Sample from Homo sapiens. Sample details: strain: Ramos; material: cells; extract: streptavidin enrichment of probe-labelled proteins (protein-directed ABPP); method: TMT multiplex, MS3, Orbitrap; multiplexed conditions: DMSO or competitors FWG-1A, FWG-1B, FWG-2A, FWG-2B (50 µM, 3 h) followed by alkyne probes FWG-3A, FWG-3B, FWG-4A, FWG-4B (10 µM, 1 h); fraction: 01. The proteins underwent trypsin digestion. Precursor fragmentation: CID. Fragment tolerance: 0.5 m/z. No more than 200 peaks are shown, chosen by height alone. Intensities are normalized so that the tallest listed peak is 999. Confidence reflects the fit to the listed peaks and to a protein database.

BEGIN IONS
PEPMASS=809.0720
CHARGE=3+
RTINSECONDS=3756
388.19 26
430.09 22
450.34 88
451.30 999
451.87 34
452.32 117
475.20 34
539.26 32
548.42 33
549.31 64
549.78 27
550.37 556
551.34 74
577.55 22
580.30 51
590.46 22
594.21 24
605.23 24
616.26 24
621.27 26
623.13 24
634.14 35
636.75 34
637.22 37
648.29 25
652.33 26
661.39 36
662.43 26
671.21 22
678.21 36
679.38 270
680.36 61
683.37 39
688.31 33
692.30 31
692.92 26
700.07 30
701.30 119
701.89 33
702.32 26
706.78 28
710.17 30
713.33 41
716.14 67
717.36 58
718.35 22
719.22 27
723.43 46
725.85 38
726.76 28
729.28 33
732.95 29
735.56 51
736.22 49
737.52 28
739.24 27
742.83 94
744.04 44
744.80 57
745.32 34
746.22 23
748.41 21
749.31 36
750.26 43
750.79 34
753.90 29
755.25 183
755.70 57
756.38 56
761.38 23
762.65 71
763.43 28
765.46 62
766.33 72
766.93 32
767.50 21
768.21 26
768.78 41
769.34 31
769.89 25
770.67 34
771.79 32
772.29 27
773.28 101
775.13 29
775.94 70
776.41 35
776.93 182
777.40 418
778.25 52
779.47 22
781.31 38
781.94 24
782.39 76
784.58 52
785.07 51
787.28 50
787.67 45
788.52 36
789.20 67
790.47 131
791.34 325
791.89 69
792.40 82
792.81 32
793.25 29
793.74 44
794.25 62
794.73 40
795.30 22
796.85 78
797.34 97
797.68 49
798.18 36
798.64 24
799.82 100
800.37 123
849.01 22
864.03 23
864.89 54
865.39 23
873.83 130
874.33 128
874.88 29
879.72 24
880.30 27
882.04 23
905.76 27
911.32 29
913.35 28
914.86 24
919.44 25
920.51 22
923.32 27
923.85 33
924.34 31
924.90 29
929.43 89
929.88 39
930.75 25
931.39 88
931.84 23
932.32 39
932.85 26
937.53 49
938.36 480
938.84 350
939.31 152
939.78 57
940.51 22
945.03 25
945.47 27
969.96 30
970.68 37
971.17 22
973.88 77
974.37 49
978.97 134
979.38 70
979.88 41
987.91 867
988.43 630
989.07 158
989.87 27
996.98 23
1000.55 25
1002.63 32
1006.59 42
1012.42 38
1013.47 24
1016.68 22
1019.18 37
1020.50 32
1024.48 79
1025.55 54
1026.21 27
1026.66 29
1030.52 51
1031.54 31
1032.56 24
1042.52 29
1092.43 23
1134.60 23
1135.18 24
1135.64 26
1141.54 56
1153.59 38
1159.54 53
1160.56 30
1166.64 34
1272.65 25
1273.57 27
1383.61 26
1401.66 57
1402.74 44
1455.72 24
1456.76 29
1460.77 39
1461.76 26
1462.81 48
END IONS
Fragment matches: y1 +K(tmtpro) = 451.30, y2 +V = 550.37, y3 +E = 679.38, y5 +EE = 937.53, y6 +S = 1024.48, y7 +E = 1153.59, b7 = 713.33, b9 +AF = 931.39, b10 +V = 1030.52, b11 +E = 1159.54, b12 +L = 1272.65, b13 +E = 1401.66, b13 2+ = 701.30, b16 2+ +SEE = 873.83, b17 2+ +E = 938.36, b18 2+ +V = 987.91, y4-H2O = 790.47, y4-NH3 = 791.34, b15-H2O 2+ = 800.37, b17-H2O 2+ = 929.43, b18-H2O 2+ = 978.97, y2 13C = 551.34, y3 13C = 680.36, y6 13C = 1025.55, b10 13C = 1031.54, b11 13C = 1160.56, b13 13C = 1402.74
Matches:
* EGRPSGEAFVELESEEEVK(tmtpro)	0.99
PTMs: a TMTpro tag on K19 | Elemental formula: C98[13C]7H166N24[15N]2O39 | Explained intensity: 37% | Protein: Heterogeneous nuclear ribonucleoprotein H2 (HNRNPH2, P55795) | Species: Homo sapiens | Observed mass: 2424.194 Da | Order not fixed by the main ion series: E1-E7, A8-F9